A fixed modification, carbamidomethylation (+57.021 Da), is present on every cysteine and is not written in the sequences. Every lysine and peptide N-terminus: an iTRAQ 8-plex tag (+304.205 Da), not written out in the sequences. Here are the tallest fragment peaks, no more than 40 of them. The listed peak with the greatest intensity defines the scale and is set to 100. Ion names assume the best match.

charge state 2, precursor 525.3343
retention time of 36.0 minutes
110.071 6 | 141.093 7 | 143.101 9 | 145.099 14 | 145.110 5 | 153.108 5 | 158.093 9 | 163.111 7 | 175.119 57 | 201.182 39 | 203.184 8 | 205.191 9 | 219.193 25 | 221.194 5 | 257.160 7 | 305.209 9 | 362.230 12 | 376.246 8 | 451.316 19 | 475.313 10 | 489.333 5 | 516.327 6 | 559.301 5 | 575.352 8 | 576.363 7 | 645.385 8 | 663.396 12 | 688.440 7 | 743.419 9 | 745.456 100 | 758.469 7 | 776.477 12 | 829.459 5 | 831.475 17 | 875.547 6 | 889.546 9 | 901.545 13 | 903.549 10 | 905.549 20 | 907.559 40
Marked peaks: [(175.119, "y1+"), (575.352, "y5+"), (688.440, "y6+"), (362.230, "b1+"), (475.313, "b2+"), (576.363, "b3+"), (663.396, "b4+"), (776.477, "b5+"), (875.547, "b6+"), (158.093, "y1-NH3+"), (257.160, "y2-NH3+"), (645.385, "b4-H2O+"), (758.469, "b5-H2O+"), (516.327, "precursor-H2O++"), (305.209, "intact tag")]
Candidate: GLTSLVR (99%)
Formula: C39[13C]7H84N13[15N]O13; Calculated monoisotopic mass: 1048.6547 Da; Precursor mass error: -0.7 ppm; Organism: Penaeus vannamei

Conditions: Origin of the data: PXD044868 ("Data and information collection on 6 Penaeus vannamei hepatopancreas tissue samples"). Sample origin: Penaeus vannamei. Sample conditions: material: hepatopancreas; treatment: white spot syndrome virus infection; time: 12 h post infection. The proteins were cleaved with trypsin. Spectra were acquired on Q Exactive HF.